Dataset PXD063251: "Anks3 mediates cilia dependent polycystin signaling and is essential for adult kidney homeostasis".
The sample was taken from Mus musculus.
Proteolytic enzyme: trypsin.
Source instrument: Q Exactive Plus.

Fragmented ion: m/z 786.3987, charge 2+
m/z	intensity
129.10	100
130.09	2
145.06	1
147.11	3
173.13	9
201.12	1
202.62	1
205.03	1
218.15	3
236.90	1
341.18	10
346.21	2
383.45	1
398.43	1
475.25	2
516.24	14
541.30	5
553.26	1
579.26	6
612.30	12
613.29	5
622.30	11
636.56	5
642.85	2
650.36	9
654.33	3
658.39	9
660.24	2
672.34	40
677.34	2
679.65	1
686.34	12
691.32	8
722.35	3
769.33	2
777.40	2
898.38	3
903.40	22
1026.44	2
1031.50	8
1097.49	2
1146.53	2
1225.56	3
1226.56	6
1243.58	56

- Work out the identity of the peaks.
  147.11 y1 +K, 218.15 y2 +A, 346.21 y3 +Q, 475.25 y4 +E, 691.32 y6 +SE, 903.40 y8 +PD, 1031.50 y9 +K, 1146.53 y10 +D, 1243.58 y11 +P, 622.30 y11++, 686.34 y12++ +K, 201.12 b2 +SL, 541.30 b5 +KPD, 129.10 y1-H2O, 130.09 y1-NH3, 1225.56 y11-H2O, 1226.56 y11-NH3, 613.29 y11-H2O++, 677.34 y12-H2O++, 173.13 a2, 777.40 prec-H2O++, 341.18 int(KPD), 553.26 int(PDKPD)

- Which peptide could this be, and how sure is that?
  SLKPDKPDSEEQAK, probability 99%

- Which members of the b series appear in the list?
  b2 and b5.

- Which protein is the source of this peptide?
  Alpha-catulin (Ctnnal1, O88327), residues 550 to 563.